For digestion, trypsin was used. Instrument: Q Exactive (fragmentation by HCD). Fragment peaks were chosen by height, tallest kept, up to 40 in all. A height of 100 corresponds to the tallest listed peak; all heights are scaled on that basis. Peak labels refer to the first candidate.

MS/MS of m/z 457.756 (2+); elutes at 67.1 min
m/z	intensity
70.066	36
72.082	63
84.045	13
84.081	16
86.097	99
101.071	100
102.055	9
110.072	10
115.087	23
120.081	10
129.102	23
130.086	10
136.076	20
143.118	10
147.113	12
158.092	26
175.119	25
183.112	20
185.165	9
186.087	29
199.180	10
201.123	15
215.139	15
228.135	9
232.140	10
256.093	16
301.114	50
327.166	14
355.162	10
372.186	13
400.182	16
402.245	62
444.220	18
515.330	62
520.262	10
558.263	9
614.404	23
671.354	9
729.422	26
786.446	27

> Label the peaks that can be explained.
{"175.119": "y1+", "402.245": "y4+", "515.330": "y5+", "614.404": "y6+", "729.422": "y7+", "786.446": "y8+", "186.087": "b2+", "301.114": "b3+", "400.182": "b4+", "101.071": "a1+", "158.092": "a2+", "372.186": "a4+", "228.135": "internal-GAV", "72.082": "imm(V)", "86.097": "imm(L/I)"}

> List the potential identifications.
[+57.0215]-AGDVIGAVR 0.90